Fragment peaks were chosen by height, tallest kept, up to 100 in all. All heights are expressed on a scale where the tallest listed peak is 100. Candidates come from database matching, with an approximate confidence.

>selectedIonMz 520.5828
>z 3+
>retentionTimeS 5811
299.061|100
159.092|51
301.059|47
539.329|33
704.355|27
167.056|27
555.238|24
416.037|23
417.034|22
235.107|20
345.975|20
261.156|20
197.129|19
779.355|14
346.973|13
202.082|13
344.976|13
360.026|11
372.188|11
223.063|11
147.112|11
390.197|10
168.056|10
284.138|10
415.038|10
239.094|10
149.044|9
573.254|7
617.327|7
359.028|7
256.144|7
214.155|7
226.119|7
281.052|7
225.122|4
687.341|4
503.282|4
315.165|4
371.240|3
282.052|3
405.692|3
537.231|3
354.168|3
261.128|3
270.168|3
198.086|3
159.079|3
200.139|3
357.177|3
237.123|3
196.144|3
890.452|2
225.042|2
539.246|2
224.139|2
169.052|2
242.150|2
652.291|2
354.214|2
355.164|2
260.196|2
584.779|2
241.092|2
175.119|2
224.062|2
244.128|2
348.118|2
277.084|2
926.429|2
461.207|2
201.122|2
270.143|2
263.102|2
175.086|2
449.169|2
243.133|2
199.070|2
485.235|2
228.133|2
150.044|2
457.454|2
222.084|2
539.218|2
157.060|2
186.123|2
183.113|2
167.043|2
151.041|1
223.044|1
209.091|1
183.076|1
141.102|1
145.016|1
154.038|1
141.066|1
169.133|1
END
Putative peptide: QLESDPWSNIENK
Match confidence: high
Modified residues: none; Molecular formula: C67H102N18O25; Error: +0.1 ppm; Cleavages seen: 9 of 12; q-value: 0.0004; Precursor neutral mass: 1558.727 Da
Fragment ions: 147.11 [y1]; 261.16 [y2]; 390.20 [y3]; 503.28 [y4]; 617.33 [y5]; 704.36 [y6]; 890.45 [y7]; 242.15 [b2]; 573.25 [b5]; 244.13 [y2-NH3]; 372.19 [y3-H2O]; 687.34 [y6-NH3]; 485.24 [y8-H2O²⁺]; 224.14 [b2-H2O]; 225.12 [b2-NH3]; 354.17 [b3-NH3]; 555.24 [b5-H2O]; 652.29 [b6-H2O]; 214.16 [a2]; 315.17 [int. SNI]; 357.18 [int. NIE]; 159.09 [imm(W)]

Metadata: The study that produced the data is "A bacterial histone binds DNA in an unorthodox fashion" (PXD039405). Whole cell extracts or sucrose-gradient fractions digested with LysC/trypsin (iST PreOmics kit); nano-LC C18 with DMSO/formic acid gradients; data-dependent positive mode on Q Exactive (HCD) or LTQ Orbitrap Velos (CID); MaxQuant label-free quantification. Experimental condition: organism: Bdellovibrio bacteriovorus; material: cells; extract: whole cell extract; method: Q Exactive, HCD, 120 min gradient. For digestion, trypsin was used. Peptide fragmentation: HCD.